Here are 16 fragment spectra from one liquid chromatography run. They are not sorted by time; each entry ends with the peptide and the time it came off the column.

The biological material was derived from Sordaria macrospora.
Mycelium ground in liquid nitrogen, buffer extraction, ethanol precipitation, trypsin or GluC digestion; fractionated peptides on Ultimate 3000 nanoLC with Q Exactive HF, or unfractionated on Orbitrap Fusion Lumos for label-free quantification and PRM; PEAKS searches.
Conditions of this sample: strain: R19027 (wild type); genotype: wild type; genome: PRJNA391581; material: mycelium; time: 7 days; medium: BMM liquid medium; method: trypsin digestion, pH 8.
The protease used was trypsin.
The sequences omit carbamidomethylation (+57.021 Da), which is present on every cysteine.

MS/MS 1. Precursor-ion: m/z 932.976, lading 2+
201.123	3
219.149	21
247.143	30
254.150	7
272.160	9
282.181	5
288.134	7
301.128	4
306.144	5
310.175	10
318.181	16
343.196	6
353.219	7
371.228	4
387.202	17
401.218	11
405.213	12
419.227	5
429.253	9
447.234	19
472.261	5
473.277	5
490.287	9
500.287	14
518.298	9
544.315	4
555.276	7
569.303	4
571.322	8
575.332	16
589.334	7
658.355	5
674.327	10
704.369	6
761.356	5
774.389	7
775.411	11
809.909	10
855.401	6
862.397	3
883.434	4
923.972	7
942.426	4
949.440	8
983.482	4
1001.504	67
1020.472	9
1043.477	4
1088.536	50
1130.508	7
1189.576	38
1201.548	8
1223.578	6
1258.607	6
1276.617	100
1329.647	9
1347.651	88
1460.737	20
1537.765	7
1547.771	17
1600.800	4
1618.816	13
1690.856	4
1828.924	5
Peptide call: VFASLASTSPEAEKHYK (firm)
Peaks accounted for: 201.123 (int SL), 219.149 (a2), 247.143 (b2), 254.150 (int ASL-H2O), 272.160 (int ASL), 288.134 (int FAS-H2O), 301.128 (int HY), 306.144 (int FAS), 310.175 (y2), 318.181 (b3), 343.196 (int ASLA), 387.202 (b4-H2O), 405.213 (b4), 419.227 (int FASL), 447.234 (y3), 500.287 (b5-H2O), 518.298 (b5), 555.276 (int PEAEK), 571.322 (b6-H2O), 575.332 (y4), 589.334 (b6), 658.355 (b7-H2O), 674.327 (y12^2), 704.369 (y5), 774.389 (y14^2), 775.411 (y6), 809.909 (y15^2), 883.434 (y16^2), 923.972 (p-H2O^2), 1001.504 (y8), 1088.536 (y9), 1189.576 (y10), 1258.607 (y11-H2O), 1276.617 (y11), 1329.647 (y12-H2O), 1347.651 (y12), 1460.737 (y13), 1537.765 (b15-H2O), 1547.771 (y14), 1600.800 (y15-H2O), 1618.816 (y15)
RT (min): 24.9

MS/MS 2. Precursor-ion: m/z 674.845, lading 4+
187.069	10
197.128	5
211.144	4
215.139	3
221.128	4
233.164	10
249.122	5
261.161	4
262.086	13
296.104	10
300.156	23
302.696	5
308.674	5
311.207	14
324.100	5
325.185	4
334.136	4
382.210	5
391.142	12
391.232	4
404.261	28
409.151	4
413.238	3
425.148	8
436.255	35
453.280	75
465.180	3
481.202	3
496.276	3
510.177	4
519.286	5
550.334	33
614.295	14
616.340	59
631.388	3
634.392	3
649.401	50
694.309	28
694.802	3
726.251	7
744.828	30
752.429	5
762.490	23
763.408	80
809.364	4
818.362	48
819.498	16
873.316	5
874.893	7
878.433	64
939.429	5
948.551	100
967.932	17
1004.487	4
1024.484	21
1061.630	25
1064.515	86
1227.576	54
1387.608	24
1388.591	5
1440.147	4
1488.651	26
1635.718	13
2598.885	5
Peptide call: KPLNPVLGEIFTCYWDFPDKTR (firm)
Peaks accounted for: 197.128 (int PV), 211.144 (int PL), 221.128 (int FT-CO), 233.164 (int IF-CO), 249.122 (int FT), 261.161 (int IF), 262.086 (int TC), 296.104 (int CY-CO), 300.156 (y5-NH3^2), 308.674 (y5^2), 324.100 (int CY), 325.185 (int PLN), 382.210 (y6^2), 391.142 (int FTC-H2O), 404.261 (y3), 409.151 (int FTC), 413.238 (int LGEI), 425.148 (int TCY), 436.255 (b4-NH3), 453.280 (b4), 496.276 (int PVLGE), 510.177 (int CYW), 519.286 (y4), 550.334 (b5), 614.295 (y9^2), 616.340 (y5), 631.388 (b6-H2O), 634.392 (int PLNPVL), 649.401 (b6), 694.309 (y10^2), 744.828 (y11^2), 762.490 (b7), 763.408 (y6), 809.364 (y12-H2O^2), 818.362 (y12^2), 819.498 (b8), 878.433 (y7), 939.429 (y14^2), 948.551 (b9), 967.932 (y15^2), 1024.484 (y16^2), 1061.630 (b10), 1064.515 (y8), 1227.576 (y9), 1387.608 (y10), 1488.651 (y11), 1635.718 (y12)
RT (min): 83.1

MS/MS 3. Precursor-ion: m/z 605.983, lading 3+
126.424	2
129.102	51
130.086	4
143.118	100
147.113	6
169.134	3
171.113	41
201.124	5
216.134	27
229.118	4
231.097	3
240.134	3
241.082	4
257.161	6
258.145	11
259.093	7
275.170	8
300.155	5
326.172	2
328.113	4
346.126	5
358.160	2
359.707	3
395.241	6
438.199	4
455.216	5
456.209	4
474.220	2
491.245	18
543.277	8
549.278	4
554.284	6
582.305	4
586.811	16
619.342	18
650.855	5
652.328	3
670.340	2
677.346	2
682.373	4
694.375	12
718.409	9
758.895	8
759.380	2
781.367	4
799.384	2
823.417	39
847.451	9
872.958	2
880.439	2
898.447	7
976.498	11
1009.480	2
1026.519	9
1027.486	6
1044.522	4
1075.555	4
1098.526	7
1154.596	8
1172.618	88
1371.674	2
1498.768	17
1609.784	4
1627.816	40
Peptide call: AVEESKPVEEVKSEQK (firm)
Peaks accounted for: 129.102 (y1-H2O), 130.086 (y1-NH3), 143.118 (a2), 147.113 (y1), 171.113 (b2), 201.124 (int VE-CO), 216.134 (int SK), 229.118 (int VE), 231.097 (int EE-CO), 241.082 (int EE-H2O), 257.161 (y2-H2O), 258.145 (y2-NH3), 259.093 (int EE), 275.170 (y2), 300.155 (b3), 326.172 (int PVE), 328.113 (int EES-H2O), 346.126 (int EES), 358.160 (int VEE), 359.707 (y6^2), 455.216 (int PVEE), 474.220 (y4-NH3), 491.245 (y4), 549.278 (y14^3), 554.284 (int PVEEV), 582.305 (y15^3), 586.811 (y10^2), 619.342 (y5), 650.855 (y11^2), 682.373 (int PVEEVK), 694.375 (y12^2), 718.409 (y6), 758.895 (y13^2), 823.417 (y14^2), 847.451 (y7), 872.958 (y15^2), 976.498 (y8), 1075.555 (y9), 1098.526 (b10), 1154.596 (y10-H2O), 1172.618 (y10), 1498.768 (y13-H2O), 1627.816 (y14-H2O)
RT (min): 7.9

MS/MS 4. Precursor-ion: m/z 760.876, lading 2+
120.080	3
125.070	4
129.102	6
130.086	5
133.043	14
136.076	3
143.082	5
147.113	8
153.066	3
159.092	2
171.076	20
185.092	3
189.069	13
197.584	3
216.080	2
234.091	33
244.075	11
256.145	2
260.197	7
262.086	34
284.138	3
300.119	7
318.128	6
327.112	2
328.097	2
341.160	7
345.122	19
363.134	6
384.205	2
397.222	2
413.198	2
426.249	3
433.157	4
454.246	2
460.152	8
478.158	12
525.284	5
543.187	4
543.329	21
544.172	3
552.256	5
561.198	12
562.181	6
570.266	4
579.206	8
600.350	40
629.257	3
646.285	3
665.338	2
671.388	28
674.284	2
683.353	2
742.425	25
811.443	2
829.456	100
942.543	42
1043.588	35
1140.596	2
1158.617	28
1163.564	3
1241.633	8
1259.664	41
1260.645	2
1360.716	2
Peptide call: CTTDTISAAGPWLK (firm)
Peaks accounted for: 129.102 (y1-H2O), 130.086 (y1-NH3), 133.043 (a1), 143.082 (int AA), 147.113 (y1), 159.092 (imm. W), 234.091 (a2), 244.075 (b2-H2O), 256.145 (int PW-CO), 260.197 (y2), 262.086 (b2), 284.138 (int PW), 300.119 (int TTD-H2O), 318.128 (int TTD), 341.160 (int GPW), 345.122 (b3-H2O), 363.134 (b3), 397.222 (int PWL), 454.246 (int GPWL), 460.152 (b4-H2O), 478.158 (b4), 543.329 (y4), 561.198 (b5-H2O), 579.206 (b5), 600.350 (y5), 671.388 (y6), 674.284 (b6-H2O), 742.425 (y7), 811.443 (y8-H2O), 829.456 (y8), 942.543 (y9), 1043.588 (y10), 1140.596 (y11-H2O), 1158.617 (y11), 1259.664 (y12), 1360.716 (y13)
RT (min): 54.8

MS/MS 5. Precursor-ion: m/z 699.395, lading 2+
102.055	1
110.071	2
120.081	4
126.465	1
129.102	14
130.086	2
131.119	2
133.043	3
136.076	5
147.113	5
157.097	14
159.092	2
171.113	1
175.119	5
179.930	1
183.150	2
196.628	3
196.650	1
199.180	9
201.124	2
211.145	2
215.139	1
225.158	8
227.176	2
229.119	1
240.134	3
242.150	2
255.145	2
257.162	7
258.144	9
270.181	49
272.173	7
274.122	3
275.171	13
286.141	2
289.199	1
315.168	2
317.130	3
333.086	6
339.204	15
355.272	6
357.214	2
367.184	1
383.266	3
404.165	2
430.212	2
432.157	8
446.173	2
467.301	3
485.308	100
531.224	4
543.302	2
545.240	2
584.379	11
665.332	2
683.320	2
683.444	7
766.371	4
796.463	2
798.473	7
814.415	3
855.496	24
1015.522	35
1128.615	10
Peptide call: GVLLCGDVVPIQK (firm)
Peaks accounted for: 129.102 (a2), 130.086 (y1-NH3), 133.043 (imm. C(cam)), 147.113 (y1), 157.097 (b2), 183.150 (int PI-CO), 199.180 (int LL-CO), 211.145 (int PI), 227.176 (int LL), 242.150 (int IQ), 257.162 (y2-H2O), 258.144 (y2-NH3), 270.181 (b3), 274.122 (int LC), 275.171 (y2), 333.086 (int CGD), 339.204 (int PIQ), 355.272 (a4), 383.266 (b4), 432.157 (int CGDV), 446.173 (int LCGD), 467.301 (y4-H2O), 485.308 (y4), 543.302 (b5), 584.379 (y5), 683.444 (y6), 798.473 (y7), 814.415 (b8), 855.496 (y8), 1015.522 (y9), 1128.615 (y10)
RT (min): 59.3

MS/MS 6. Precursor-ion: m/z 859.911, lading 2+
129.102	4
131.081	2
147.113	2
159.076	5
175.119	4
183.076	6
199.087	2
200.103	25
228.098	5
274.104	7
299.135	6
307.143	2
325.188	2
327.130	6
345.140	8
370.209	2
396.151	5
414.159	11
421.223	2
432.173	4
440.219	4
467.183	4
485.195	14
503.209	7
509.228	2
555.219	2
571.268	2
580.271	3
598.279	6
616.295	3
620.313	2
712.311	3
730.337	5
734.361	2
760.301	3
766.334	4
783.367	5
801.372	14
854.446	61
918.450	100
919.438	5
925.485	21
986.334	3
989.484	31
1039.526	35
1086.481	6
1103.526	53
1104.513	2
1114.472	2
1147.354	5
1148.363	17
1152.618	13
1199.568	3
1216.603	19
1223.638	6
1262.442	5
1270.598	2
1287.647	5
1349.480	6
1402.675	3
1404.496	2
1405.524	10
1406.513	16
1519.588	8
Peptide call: SASADALNAPSNAQM[+15.9949]VR (firm)
Peaks accounted for: 131.081 (a2), 159.076 (b2), 175.119 (y1), 200.103 (int AQ), 228.098 (b3-H2O), 274.104 (int SAD), 299.135 (b4-H2O), 345.140 (int ASAD), 370.209 (int ALNA), 414.159 (b5-H2O), 421.223 (y3), 432.173 (b5), 485.195 (b6-H2O), 503.209 (b6), 598.279 (b7-H2O), 616.295 (b7), 620.313 (y5), 730.337 (b8), 734.361 (y6), 783.367 (b9-H2O), 801.372 (b9), 854.446 (y8-CH4SO), 918.450 (y8), 925.485 (y9-CH4SO), 989.484 (y9), 1039.526 (y10-CH4SO), 1103.526 (y10), 1152.618 (y11-CH4SO), 1216.603 (y11), 1287.647 (y12), 1402.675 (y13)
RT (min): 26.3

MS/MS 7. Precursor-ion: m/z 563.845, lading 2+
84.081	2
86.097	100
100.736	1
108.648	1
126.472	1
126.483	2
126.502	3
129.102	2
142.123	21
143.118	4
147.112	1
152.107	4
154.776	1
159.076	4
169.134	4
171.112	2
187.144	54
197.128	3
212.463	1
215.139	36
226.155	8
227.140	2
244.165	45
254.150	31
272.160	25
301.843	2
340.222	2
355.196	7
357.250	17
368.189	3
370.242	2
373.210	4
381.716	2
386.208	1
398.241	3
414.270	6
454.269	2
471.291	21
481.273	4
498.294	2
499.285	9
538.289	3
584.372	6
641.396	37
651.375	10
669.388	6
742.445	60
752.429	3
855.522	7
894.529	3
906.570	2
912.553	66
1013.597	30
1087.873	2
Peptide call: ITGLTGLGGLPK (firm)
Peaks accounted for: 84.081 (imm. K-NH3), 86.097 (imm. L/I), 129.102 (y1-H2O), 143.118 (int GL-CO), 147.112 (y1), 159.076 (int TG), 171.112 (int GL), 187.144 (a2), 197.128 (b2-H2O), 215.139 (b2), 226.155 (y2-H2O), 227.140 (y2-NH3), 244.165 (y2), 254.150 (b3-H2O), 272.160 (b3), 340.222 (y3-NH3), 357.250 (y3), 373.210 (int TGLT), 414.270 (y4), 454.269 (y5-NH3), 471.291 (y5), 498.294 (y11-H2O^2), 584.372 (y6), 641.396 (y7), 742.445 (y8), 752.429 (b9-H2O), 855.522 (y9), 912.553 (y10), 1013.597 (y11)
RT (min): 54.7

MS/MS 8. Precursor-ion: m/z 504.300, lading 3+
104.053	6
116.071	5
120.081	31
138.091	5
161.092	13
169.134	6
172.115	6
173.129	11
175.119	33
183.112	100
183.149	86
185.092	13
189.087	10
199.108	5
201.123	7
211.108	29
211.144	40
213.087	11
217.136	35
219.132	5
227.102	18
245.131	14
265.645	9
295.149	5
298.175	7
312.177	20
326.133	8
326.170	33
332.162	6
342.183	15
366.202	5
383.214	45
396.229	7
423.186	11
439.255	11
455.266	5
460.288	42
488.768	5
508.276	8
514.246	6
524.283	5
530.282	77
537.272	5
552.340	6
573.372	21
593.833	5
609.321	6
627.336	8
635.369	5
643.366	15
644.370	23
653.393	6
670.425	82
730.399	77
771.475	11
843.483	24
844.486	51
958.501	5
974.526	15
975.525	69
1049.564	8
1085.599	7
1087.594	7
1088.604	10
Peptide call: TSPEVLLTPLTIAR (firm)
Peaks accounted for: 161.092 (a2), 175.119 (y1), 189.087 (b2), 460.288 (y4), 514.246 (b5), 573.372 (y5), 609.321 (b6-H2O), 627.336 (b6), 653.393 (y6-NH3), 670.425 (y6), 771.475 (y7)
RT (min): 77.0

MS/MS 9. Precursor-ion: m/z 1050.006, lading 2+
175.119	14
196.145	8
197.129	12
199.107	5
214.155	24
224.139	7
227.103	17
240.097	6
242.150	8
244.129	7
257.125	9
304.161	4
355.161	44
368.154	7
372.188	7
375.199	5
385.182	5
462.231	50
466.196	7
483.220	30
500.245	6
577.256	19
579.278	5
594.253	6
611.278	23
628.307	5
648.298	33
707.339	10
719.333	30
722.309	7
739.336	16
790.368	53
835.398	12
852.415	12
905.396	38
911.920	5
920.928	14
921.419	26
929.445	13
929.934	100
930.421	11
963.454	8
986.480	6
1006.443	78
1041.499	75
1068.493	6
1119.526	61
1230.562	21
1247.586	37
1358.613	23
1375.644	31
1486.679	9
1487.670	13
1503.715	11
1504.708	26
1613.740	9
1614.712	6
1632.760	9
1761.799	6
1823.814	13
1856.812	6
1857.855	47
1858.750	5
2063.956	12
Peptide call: QLPEQQQQLTDAAADSAER (firm)
Peaks accounted for: 175.119 (y1), 199.107 (int PE-CO), 214.155 (a2), 224.139 (b2-H2O), 227.103 (int PE), 242.150 (b2), 257.125 (int QQ), 304.161 (y2), 355.161 (int PEQ), 375.199 (y3), 385.182 (int QQQ), 462.231 (y4), 483.220 (int PEQQ), 577.256 (y5), 579.278 (b5-NH3), 611.278 (int PEQQQ), 648.298 (y6), 707.339 (b6-NH3), 719.333 (y7), 739.336 (int PEQQQQ), 790.368 (y8), 835.398 (b7-NH3), 852.415 (b7), 905.396 (y9), 963.454 (b8-NH3), 1006.443 (y10), 1041.499 (p-NH3^2), 1119.526 (y11), 1230.562 (y12-NH3), 1247.586 (y12), 1358.613 (y13-NH3), 1375.644 (y13), 1486.679 (y14-NH3), 1487.670 (y14-NH3 M+1), 1503.715 (y14), 1613.740 (y15-H2O), 1857.855 (y17)
RT (min): 37.4

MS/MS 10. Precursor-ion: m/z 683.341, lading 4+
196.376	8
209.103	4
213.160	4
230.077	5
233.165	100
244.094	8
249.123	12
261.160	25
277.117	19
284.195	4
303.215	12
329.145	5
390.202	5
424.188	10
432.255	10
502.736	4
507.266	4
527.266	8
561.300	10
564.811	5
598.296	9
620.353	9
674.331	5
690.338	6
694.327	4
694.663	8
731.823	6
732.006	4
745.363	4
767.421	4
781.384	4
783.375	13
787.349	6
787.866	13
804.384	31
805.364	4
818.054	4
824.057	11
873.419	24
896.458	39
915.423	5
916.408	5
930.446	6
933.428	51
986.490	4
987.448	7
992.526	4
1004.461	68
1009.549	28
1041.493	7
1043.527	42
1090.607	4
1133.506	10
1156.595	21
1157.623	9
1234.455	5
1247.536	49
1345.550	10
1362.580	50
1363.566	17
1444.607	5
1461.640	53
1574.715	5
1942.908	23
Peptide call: LFEFLHAQGIIVDNEAENEEERK (firm)
Peaks accounted for: 209.103 (int HA), 213.160 (int IV), 230.077 (int DN), 233.165 (a2), 244.094 (int NE), 249.123 (int FE-CO), 261.160 (b2), 277.117 (int FE), 284.195 (int GII), 303.215 (y2), 329.145 (int VDN), 390.202 (b3), 424.188 (int FEF), 432.255 (y3), 502.736 (y8^2), 561.300 (y4), 690.338 (y5), 694.327 (y18^3), 694.663 (y18^3 M+1), 787.349 (y6-NH3), 787.866 (y13^2), 804.384 (y6), 824.057 (y21^3), 915.423 (y7-H2O), 916.408 (y7-NH3), 933.428 (y7), 986.490 (b8), 987.448 (y8-NH3), 1004.461 (y8), 1043.527 (b9), 1133.506 (y9), 1156.595 (b10), 1247.536 (y10), 1345.550 (y11-NH3), 1362.580 (y11), 1444.607 (y12-NH3), 1461.640 (y12), 1574.715 (y13)
RT (min): 65.2

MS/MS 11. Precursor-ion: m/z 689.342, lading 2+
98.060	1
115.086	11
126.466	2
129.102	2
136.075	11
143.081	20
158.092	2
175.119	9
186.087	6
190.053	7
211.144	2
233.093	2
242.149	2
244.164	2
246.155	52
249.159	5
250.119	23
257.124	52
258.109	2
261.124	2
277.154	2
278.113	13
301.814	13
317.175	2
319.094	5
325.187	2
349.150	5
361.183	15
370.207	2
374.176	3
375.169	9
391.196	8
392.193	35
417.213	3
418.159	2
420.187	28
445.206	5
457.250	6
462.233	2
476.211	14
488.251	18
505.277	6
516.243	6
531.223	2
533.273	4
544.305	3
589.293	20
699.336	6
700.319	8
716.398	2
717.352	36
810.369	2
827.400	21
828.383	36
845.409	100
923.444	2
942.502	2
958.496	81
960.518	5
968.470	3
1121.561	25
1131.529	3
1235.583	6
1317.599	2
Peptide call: AANYIQQLDDAR (firm)
Peaks accounted for: 115.086 (a2), 136.075 (imm. Y), 143.081 (b2), 158.092 (y1-NH3), 175.119 (y1), 186.087 (int AN), 242.149 (int IQ), 246.155 (y2), 249.159 (int YI-CO), 250.119 (int NY-CO), 257.124 (b3), 277.154 (int YI), 278.113 (int NY), 349.150 (int ANY), 361.183 (y3), 370.207 (int IQQ), 391.196 (int NYI), 392.193 (a4), 420.187 (b4), 462.233 (int ANYI), 476.211 (y4), 505.277 (a5), 516.243 (b5-NH3), 533.273 (b5), 589.293 (y5), 699.336 (y6-H2O), 700.319 (y6-NH3), 717.352 (y6), 827.400 (y7-H2O), 828.383 (y7-NH3), 845.409 (y7), 958.496 (y8), 1121.561 (y9)
RT (min): 40.7

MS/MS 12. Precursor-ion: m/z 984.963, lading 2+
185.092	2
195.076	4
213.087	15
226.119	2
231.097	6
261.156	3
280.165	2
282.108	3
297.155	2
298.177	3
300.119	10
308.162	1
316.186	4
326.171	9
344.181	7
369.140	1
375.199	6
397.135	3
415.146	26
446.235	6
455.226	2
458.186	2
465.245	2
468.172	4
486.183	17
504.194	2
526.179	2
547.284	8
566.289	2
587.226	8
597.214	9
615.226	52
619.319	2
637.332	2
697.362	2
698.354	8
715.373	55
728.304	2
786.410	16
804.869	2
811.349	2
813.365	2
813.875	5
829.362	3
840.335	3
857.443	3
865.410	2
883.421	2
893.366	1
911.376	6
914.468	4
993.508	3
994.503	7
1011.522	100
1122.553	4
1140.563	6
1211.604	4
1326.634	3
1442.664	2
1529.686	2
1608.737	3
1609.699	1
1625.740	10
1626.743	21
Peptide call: [+42.0106]-STLPSDDAEPGAAPATANNK (firm)
Peaks accounted for: 185.092 (int PS), 213.087 (b2-H2O), 226.119 (int PGA), 231.097 (b2), 261.156 (y2), 280.165 (int LPS-H2O), 282.108 (int PSD-H2O), 297.155 (int PGAA), 298.177 (int LPS), 300.119 (int PSD), 316.186 (a3), 326.171 (b3-H2O), 344.181 (b3), 375.199 (y3), 415.146 (int PSDD), 446.235 (y4), 455.226 (int PATAN), 465.245 (int PGAAPA), 486.183 (int PSDDA), 547.284 (y5), 615.226 (int PSDDAE), 697.362 (y7-H2O), 715.373 (y7), 786.410 (y8), 811.349 (b8-H2O), 829.362 (b8), 857.443 (y9), 914.468 (y10), 993.508 (y11-H2O), 994.503 (y11-NH3), 1011.522 (y11), 1122.553 (y12-H2O), 1140.563 (y12), 1211.604 (y13), 1326.634 (y14), 1625.740 (y17)
RT (min): 43.6

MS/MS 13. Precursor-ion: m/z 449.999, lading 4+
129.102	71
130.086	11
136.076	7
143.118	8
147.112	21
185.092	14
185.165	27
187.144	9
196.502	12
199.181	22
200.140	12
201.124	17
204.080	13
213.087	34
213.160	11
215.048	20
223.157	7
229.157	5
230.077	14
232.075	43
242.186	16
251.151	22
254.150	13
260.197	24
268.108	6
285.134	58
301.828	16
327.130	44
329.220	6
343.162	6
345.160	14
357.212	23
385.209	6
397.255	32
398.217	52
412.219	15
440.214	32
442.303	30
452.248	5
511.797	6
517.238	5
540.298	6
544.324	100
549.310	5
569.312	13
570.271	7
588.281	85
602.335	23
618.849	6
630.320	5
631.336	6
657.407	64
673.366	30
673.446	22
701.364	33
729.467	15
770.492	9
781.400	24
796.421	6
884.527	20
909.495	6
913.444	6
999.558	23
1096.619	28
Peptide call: ACLKDIPDNLIFHLK (firm)
Peaks accounted for: 129.102 (y1-H2O), 130.086 (y1-NH3), 147.112 (y1), 185.092 (int PD-CO), 204.080 (a2), 213.087 (int PD), 223.157 (int HL-CO), 230.077 (int DN), 232.075 (b2), 242.186 (y2-H2O), 251.151 (int HL), 260.197 (y2), 285.134 (int FH), 327.130 (int PDN), 343.162 (int DNL), 345.160 (b3), 357.212 (int LKD), 397.255 (y3), 398.217 (int IFH), 440.214 (int IPDN), 540.298 (y9-NH3^2), 544.324 (y4), 570.271 (b5-H2O), 588.281 (b5), 657.407 (y5), 673.366 (a6), 701.364 (b6), 770.492 (y6), 884.527 (y7), 913.444 (b8), 999.558 (y8), 1096.619 (y9)
RT (min): 62.2

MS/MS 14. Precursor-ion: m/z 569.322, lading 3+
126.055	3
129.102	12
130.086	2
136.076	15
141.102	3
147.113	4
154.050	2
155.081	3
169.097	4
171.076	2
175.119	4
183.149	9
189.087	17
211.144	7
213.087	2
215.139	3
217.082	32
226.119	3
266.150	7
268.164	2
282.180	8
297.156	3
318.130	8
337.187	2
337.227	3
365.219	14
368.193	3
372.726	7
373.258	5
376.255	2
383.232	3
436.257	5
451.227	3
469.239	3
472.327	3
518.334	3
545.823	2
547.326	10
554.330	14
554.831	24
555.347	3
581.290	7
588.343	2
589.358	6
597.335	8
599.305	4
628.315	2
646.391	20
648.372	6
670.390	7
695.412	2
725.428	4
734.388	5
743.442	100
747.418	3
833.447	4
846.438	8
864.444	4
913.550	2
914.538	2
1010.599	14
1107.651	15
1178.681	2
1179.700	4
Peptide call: SETPIAPPAVPGAAATKK (firm)
Peaks accounted for: 129.102 (y1-H2O), 130.086 (y1-NH3), 141.102 (int AP-CO), 147.113 (y1), 155.081 (int PG), 169.097 (int AP), 183.149 (int PI-CO), 189.087 (a2), 211.144 (int PI), 217.082 (b2), 226.119 (int PGA), 266.150 (int APP), 268.164 (int PAV), 282.180 (int PIA), 297.156 (int PGAA), 318.130 (b3), 337.187 (int APPA), 365.219 (int PPAV), 368.193 (int PGAAA), 376.255 (y3), 383.232 (int TPIA), 469.239 (int PGAAAT), 518.334 (y5), 547.326 (int PIAPPA), 554.330 (y12^2), 581.290 (b6-H2O), 599.305 (b6), 646.391 (y7), 725.428 (y8-H2O), 743.442 (y8), 846.438 (b9-H2O), 864.444 (b9), 913.550 (y10), 1010.599 (y11), 1107.651 (y12), 1178.681 (y13)
RT (min): 35.7

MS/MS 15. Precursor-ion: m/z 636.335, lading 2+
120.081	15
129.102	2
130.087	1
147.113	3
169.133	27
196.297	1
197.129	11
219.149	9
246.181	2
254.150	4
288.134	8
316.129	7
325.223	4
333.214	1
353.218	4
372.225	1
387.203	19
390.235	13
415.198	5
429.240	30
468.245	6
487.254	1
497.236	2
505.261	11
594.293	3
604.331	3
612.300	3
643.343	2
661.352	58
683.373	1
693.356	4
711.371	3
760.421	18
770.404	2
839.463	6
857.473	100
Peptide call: [-17.0265]-QGFVPVGVDGSVK (firm)
Peaks accounted for: 120.081 (imm. F), 129.102 (y1-H2O), 130.087 (y1-NH3), 147.113 (y1), 169.133 (int VP-CO), 197.129 (int VP), 246.181 (y2), 254.150 (int PVG), 288.134 (a3), 316.129 (b3), 333.214 (y3), 353.218 (int VPVG), 372.225 (y4-H2O), 387.203 (a4), 390.235 (y4), 415.198 (b4), 429.240 (y9^2), 468.245 (int PVGVD), 487.254 (y5-H2O), 505.261 (y5), 594.293 (b6-NH3), 604.331 (y6), 643.343 (y7-H2O), 661.352 (y7), 760.421 (y8), 839.463 (y9-H2O), 857.473 (y9)
RT (min): 70.1

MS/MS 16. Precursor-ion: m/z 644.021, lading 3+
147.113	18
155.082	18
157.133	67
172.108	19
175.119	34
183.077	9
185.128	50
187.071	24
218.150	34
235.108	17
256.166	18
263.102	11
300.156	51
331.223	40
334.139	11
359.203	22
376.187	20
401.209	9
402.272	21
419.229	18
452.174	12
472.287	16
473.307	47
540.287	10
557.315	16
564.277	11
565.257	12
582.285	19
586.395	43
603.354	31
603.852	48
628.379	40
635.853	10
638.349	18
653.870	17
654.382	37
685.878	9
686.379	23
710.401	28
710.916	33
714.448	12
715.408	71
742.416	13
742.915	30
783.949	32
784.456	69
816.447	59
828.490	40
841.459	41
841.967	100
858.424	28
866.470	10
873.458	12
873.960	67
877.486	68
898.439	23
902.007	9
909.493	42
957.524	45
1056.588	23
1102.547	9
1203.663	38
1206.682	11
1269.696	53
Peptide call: IADFLTPM[+15.9949]LELIPERR (firm)
Peaks accounted for: 157.133 (a2), 175.119 (y1), 185.128 (b2), 300.156 (b3), 331.223 (y2), 540.287 (y4-NH3), 557.315 (y4), 638.349 (p-NH3^3), 685.878 (y11^2), 742.416 (y12^2), 873.458 (y14^2), 1269.696 (y10)
RT (min): 76.3